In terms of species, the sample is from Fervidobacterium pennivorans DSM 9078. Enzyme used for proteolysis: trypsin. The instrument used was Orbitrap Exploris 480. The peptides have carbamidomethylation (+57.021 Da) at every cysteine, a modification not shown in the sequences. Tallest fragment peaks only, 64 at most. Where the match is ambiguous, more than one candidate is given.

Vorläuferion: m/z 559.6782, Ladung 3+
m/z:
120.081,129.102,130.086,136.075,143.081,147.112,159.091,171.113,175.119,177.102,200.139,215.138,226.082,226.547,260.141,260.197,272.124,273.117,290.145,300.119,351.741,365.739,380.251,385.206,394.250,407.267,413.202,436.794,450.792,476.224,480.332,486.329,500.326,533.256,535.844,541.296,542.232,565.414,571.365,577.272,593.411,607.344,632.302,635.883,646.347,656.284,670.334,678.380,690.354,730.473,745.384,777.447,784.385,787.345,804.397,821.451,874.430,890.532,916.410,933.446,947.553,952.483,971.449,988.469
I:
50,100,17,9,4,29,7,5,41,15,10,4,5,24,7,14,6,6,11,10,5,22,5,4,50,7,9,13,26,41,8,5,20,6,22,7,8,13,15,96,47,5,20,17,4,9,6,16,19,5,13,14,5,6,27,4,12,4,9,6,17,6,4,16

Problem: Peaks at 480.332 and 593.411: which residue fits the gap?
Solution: The step is 113.079; leucine or isoleucine (L/I) has residue mass 113.084 and matches it.

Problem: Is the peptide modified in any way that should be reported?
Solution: No reportable modification.

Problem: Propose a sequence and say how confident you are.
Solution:
#1 RPILLHGLVAAEFLK | 0.99

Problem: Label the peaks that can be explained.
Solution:
m/z 120.081: imm. F
m/z 129.102: y1-H2O
m/z 130.086: y1-NH3
m/z 143.081: internal AA
m/z 147.112: y1
m/z 171.113: internal GL
m/z 175.119: b3-H2O 2+
m/z 260.141: y4-NH3 2+
m/z 260.197: y2
m/z 272.124: internal AAE
m/z 365.739: b6 2+
m/z 394.250: b7 2+
m/z 407.267: y3
m/z 450.792: b8 2+
m/z 480.332: b4
m/z 500.326: b9 2+
m/z 535.844: b10 2+
m/z 565.414: a5
m/z 571.365: b11 2+
m/z 593.411: b5
m/z 607.344: y5
m/z 635.883: b12 2+
m/z 678.380: y6
m/z 730.473: b6
m/z 777.447: y7
m/z 890.532: y8
m/z 947.553: y9

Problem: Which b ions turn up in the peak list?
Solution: b4, b5, b6, b7, b8, b9, b10, b11 and b12.

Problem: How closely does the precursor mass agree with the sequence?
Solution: That is an error of -0.6 ppm, since the calculated m/z is 559.6785.

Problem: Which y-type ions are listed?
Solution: y1, y2, y3, y5, y6, y7, y8 and y9.

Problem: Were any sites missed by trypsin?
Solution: None present.